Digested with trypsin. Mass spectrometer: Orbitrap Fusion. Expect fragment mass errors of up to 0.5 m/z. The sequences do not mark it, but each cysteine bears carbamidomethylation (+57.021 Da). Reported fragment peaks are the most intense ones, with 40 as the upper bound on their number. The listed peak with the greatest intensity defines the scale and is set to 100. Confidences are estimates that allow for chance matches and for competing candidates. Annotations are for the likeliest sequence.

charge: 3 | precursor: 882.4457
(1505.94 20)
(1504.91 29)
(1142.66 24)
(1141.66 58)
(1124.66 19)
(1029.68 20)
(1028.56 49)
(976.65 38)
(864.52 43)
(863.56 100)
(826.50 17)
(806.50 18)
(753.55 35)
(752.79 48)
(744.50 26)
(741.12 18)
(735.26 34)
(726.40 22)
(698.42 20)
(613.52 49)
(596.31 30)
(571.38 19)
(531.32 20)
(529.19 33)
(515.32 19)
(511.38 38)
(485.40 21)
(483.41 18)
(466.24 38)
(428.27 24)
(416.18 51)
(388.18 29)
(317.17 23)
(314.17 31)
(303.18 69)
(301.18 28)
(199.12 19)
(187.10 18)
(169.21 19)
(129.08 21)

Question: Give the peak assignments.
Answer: y2 +HF (303.18); y3 +Y (466.24); y6 +GIV (735.26); y7 +A (806.50); y8 +G (863.56); y9 +I (976.65); y11++ +NT (596.31); y14 +PTD (1504.91); y14++ (752.79); b3 +SDN (317.17); b4 +V (416.18); b5 +I (529.19); b9 (1028.56); b10 +I (1141.66); b10++ (571.38); b5-H2O (511.38); b10-NH3 (1124.66); b15-H2O++ (826.50); a4 (388.18); y8 M+1 (864.52); b9 M+1 (1029.68); b10 M+1 (1142.66); y14 M+1 (1505.94)

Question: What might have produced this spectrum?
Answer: SDNVIKEQNIPTDNTIGAGIVYHF, firm

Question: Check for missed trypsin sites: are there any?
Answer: 1: after K6.

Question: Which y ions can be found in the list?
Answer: y2, y3, y6, y7, y8, y9, y11 and y14.